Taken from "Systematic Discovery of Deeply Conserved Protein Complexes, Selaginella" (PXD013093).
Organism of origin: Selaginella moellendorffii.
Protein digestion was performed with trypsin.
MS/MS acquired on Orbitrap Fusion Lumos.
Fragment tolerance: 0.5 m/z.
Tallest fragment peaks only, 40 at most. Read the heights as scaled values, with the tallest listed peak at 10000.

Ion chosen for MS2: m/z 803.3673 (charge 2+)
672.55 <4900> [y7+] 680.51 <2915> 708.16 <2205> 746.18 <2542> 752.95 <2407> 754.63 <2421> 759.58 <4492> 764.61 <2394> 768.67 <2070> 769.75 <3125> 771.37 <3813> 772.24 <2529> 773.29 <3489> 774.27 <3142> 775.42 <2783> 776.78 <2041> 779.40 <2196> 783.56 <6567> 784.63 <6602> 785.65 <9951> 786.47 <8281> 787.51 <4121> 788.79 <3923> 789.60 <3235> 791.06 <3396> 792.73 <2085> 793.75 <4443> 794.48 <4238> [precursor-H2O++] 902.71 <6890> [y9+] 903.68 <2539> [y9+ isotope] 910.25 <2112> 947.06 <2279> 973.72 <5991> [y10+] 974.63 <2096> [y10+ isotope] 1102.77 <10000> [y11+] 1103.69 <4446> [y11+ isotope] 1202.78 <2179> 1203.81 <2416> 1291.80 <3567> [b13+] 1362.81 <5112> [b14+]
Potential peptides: {"SSESIEATENGADAPK": "highly likely, 90%"}
Molecular formula: C64H104N18O30 | Explained intensity: 32% | Taxon: Selaginella moellendorffii | Precursor neutral mass: 1604.720 Da